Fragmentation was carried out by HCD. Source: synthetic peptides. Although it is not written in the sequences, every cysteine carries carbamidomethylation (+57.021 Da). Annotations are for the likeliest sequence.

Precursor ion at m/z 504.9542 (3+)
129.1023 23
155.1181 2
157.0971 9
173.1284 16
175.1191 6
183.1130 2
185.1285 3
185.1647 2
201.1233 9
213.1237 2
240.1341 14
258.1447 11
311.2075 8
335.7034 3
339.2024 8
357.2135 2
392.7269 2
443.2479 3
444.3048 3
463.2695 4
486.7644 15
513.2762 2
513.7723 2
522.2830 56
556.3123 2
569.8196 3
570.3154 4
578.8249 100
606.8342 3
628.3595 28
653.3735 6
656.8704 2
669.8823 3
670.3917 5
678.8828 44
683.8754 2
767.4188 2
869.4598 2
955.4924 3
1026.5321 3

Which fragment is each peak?
578.8249	y10²⁺
522.2830	y9²⁺
678.8828	y12²⁺
129.1023	a2
173.1284	internal VT-CO
486.7644	y8²⁺
240.1341	b3-H2O
258.1447	b3
157.0971	b2
201.1233	internal VT
339.2024	b4-H2O
653.3735	y5-NH3
175.1191	y1
570.3154	y10-NH3²⁺
443.2479	y7²⁺
569.8196	y10-H2O²⁺
185.1285	internal IA
1026.5321	y9-NH3
444.3048	y3
335.7034	y5²⁺
955.4924	y8-NH3
513.7723	y9-NH3²⁺
357.2135	b4
767.4188	y6-NH3
513.2762	y9-H2O²⁺
392.7269	y6²⁺
183.1130	internal VT-H2O

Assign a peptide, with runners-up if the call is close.
GVTVIASTNPELRR
Confidence in the match: firm

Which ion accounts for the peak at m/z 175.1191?
The ion y1 gives the peak at m/z 175.1191; it corresponds to the last residue (R), charge 1+.